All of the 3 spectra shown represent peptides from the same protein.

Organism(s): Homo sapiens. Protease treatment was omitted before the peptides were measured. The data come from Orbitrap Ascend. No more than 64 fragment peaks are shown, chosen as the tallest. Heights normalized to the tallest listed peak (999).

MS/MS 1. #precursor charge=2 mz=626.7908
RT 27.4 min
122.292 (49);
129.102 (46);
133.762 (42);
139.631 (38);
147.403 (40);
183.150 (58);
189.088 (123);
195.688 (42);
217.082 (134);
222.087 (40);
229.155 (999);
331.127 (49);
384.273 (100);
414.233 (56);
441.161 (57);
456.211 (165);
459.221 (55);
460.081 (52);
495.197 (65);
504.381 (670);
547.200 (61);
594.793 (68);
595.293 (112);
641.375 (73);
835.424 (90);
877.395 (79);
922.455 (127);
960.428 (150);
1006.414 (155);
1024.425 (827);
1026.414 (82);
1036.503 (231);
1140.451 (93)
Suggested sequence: SENSEKTTM[+15.9949]PL (99%)
Fragment annotation: 189.088 [a2+]; 217.082 [b2+]; 229.155 [y2+]; 331.127 [b3+]; 459.221 [int(NSEK)]; 547.200 [b5+]; 594.793 [prec-CH4SO++]; 835.424 [y7+]; 877.395 [b8+]; 922.455 [y8+]; 960.428 [b9-CH4SO+]; 1006.414 [b9-H2O+]; 1024.425 [b9+]; 1036.503 [y9+]

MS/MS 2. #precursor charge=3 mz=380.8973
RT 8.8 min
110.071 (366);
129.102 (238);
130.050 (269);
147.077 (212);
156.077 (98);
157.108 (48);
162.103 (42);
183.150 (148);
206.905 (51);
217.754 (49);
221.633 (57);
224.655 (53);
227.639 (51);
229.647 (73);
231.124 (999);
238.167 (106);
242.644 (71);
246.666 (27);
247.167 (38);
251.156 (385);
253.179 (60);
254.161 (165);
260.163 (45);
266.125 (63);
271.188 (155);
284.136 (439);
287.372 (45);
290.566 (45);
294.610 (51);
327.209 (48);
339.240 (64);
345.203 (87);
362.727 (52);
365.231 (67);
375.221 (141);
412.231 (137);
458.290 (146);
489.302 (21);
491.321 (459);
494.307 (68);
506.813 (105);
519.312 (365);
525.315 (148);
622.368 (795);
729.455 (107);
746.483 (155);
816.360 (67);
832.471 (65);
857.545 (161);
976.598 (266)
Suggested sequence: RPKHPIKHQ (99%)
Fragment annotation: 110.071 [imm H]; 130.050 [y1-NH3+]; 147.077 [y1+]; 251.156 [b4-H2O++]; 254.161 [b2+]; 260.163 [b4++]; 266.125 [y2-H2O+]; 284.136 [y2+]; 339.240 [int(PIK)]; 365.231 [b6++]; 375.221 [prec-NH3+++]; 412.231 [y3+]; 491.321 [a4+]; 519.312 [b4+]; 525.315 [y4+]; 622.368 [y5+]; 729.455 [b6+]; 857.545 [b7+]; 976.598 [b8-H2O+]

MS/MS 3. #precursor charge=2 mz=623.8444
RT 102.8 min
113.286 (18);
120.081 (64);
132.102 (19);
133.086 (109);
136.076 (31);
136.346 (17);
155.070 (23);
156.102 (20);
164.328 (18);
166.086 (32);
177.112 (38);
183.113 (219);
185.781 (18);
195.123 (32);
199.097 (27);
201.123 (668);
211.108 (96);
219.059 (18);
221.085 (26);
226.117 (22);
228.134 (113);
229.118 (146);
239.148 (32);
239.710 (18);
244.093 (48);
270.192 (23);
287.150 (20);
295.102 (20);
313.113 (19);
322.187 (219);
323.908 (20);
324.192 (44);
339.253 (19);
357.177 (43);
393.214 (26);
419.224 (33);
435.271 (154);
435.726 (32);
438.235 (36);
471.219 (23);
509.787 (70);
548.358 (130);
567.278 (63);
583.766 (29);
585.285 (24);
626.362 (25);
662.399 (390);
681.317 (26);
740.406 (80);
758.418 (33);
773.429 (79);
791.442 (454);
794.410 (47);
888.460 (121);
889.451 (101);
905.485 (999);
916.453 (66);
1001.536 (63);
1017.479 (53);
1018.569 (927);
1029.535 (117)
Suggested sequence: EVLNENLLRF (99%)
Fragment annotation: 120.081 [imm F]; 166.086 [y1+]; 201.123 [a2+]; 211.108 [b2-H2O+]; 228.134 [int(LN)]; 229.118 [b2+]; 244.093 [int(NE)]; 270.192 [int(LR)]; 322.187 [y2+]; 324.192 [b3-H2O+]; 357.177 [int(LNE)]; 435.271 [y3+]; 438.235 [b4-H2O+]; 471.219 [int(LNEN)]; 509.787 [y8++]; 548.358 [y4+]; 567.278 [b5-H2O+]; 585.285 [b5+]; 662.399 [y5+]; 681.317 [b6-H2O+]; 773.429 [y6-H2O+]; 791.442 [y6+]; 794.410 [b7-H2O+]; 888.460 [y7-NH3+]; 905.485 [y7+]; 1001.536 [y8-NH3+]; 1018.569 [y8+]

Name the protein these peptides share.
Alpha-S1-casein (CSN1S1, P02662, Bos taurus).

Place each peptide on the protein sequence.
RPKHPIKHQ (16-24), EVLNENLLRF (29-38), SENSEKTTMPL (203-213).

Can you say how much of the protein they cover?
30 of 214 residues (14%).